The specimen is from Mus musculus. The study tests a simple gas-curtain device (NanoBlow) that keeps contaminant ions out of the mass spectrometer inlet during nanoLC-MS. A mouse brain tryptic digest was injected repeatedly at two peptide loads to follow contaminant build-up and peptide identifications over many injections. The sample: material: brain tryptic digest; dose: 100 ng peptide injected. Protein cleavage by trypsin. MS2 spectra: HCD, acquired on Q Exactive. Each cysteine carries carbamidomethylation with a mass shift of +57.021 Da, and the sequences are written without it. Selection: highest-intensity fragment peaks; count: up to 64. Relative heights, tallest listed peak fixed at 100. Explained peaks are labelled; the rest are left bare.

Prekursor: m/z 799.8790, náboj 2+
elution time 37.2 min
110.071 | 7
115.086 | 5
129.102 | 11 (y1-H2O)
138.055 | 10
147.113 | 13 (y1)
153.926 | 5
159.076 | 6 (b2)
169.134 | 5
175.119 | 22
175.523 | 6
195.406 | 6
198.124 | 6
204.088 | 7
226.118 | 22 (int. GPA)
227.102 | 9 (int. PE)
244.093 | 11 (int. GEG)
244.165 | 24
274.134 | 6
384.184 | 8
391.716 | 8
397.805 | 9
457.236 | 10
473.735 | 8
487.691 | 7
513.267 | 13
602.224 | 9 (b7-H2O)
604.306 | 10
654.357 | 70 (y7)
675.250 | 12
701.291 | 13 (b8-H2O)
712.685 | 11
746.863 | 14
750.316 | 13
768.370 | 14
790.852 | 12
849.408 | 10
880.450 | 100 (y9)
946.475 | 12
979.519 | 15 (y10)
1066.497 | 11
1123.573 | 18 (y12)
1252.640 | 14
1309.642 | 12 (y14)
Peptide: SAMGEGSVPEPGPANAK
How sure: 99%
Mods: none
Calculated monoisotopic mass: 1597.7406 Da
Intensity explained: 50%
From protein: Amyloid beta precursor protein binding family B member 1 (Apbb1, Q9QXJ1)
Residues: 52-68
Organism: Mus musculus